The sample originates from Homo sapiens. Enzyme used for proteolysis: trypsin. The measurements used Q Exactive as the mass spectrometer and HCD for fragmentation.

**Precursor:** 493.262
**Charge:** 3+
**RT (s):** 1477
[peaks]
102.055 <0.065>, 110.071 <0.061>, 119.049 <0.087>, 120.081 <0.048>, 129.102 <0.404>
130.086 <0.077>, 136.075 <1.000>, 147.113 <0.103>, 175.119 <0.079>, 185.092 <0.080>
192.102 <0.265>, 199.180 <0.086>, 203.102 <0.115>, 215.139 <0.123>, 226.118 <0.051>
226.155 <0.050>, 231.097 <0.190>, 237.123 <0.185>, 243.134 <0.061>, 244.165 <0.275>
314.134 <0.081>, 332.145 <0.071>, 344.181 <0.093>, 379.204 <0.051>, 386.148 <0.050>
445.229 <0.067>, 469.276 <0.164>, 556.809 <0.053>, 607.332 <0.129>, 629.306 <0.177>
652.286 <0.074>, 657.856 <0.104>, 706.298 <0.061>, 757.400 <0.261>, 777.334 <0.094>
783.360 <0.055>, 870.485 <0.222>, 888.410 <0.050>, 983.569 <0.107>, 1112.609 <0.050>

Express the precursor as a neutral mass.
1476.764 Da [(m/z − 1.00728) × 3].

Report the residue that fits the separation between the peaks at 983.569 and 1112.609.
The spacing of 129.040 matches glutamate (E), whose residue mass is 129.043.

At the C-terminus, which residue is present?
That is lysine (K).

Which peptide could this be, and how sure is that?
YTTEIIKC[Carbamidomethyl]PQPK
ID confidence: 99%
Close rivals: n/a

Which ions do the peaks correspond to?
102.055 imm. E
129.102 y1-H2O
130.086 y1-NH3
136.075 imm. Y
147.113 y1
185.092 TT-H2O internal
203.102 TT internal
215.139 EI-CO internal
226.118 PQ internal
226.155 y2-H2O
231.097 TE internal
237.123 a2
243.134 EI internal
244.165 y2
314.134 TTE-H2O internal
332.145 TTE internal
344.181 TEI internal
379.204 y6++
386.148 C[Carbamidomethyl]PQ internal
445.229 TTEI internal
469.276 y4
556.809 y9++
607.332 y10++
629.306 y5
657.856 y11++
757.400 y6
870.485 y7
983.569 y8
1112.609 y9

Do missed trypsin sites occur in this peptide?
Yes: after K7 (1 in all).

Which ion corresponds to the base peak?
At m/z 136.075 the ion is imm. Y, which denotes the immonium ion of tyrosine.

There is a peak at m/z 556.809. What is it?
m/z 556.809 is due to y9++, that is, the last 9 residues (EIIKCPQPK), charge 2+.

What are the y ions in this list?
y1, y2, y4, y5, y6, y7, y8, y9, y10 and y11.